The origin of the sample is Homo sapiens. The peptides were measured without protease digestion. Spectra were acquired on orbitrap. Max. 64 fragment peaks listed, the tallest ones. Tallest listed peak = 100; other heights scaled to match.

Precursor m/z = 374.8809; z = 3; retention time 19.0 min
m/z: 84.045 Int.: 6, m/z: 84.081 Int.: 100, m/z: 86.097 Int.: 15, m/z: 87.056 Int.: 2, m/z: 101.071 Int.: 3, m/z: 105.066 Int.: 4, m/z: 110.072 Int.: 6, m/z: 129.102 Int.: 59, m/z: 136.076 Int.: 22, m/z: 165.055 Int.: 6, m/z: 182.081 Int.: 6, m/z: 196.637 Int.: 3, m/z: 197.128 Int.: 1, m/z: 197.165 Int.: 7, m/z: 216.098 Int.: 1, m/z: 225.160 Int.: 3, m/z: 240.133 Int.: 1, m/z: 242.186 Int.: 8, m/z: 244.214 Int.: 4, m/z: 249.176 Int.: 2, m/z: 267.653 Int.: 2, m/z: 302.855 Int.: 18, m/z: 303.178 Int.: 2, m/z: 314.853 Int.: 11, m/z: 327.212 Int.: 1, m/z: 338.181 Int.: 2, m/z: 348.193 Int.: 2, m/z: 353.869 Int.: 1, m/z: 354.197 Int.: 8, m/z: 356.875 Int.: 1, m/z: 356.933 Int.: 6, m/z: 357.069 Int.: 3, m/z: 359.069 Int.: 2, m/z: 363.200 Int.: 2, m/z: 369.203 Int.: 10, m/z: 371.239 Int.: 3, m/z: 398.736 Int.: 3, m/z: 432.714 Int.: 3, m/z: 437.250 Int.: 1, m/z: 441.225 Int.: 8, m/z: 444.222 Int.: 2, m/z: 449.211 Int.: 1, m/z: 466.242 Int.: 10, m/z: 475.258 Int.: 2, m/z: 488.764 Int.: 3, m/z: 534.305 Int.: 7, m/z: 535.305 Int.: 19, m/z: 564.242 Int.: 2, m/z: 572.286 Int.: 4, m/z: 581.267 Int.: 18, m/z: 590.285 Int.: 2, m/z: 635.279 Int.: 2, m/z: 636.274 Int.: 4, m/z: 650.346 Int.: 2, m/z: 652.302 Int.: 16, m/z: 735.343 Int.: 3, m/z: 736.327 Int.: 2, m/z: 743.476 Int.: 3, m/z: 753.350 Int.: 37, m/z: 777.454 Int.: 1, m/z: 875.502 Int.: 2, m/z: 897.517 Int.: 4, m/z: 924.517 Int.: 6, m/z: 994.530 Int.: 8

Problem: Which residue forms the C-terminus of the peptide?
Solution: That is tyrosine (Y).

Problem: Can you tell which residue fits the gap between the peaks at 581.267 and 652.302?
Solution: Subtraction gives 71.035, which matches the residue mass of alanine (A) (71.037).

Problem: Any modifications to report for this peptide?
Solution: Nope.

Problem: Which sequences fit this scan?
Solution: KIKTADRQY - 99%

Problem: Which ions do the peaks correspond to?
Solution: 84.08 K-17 immonium; 753.35 y6; 136.08 Y immonium; 581.27 y4; 652.30 y5; 86.10 L/I immonium; 369.20 p-17(3+); 466.24 y3; 242.19 b2; 441.23 y7(2+); 994.53 y8; 84.05 Q-17 immonium; 182.08 y1; 924.52 b8-17; 488.76 y8-18(2+); 398.74 b7-17(2+); 101.07 Q immonium; 225.16 b2-17; 432.71 y7-17(2+); 735.34 y6-18; 736.33 y6-17; 444.22 internal-TADR; 564.24 y4-17; 635.28 y5-17; 449.21 y3-17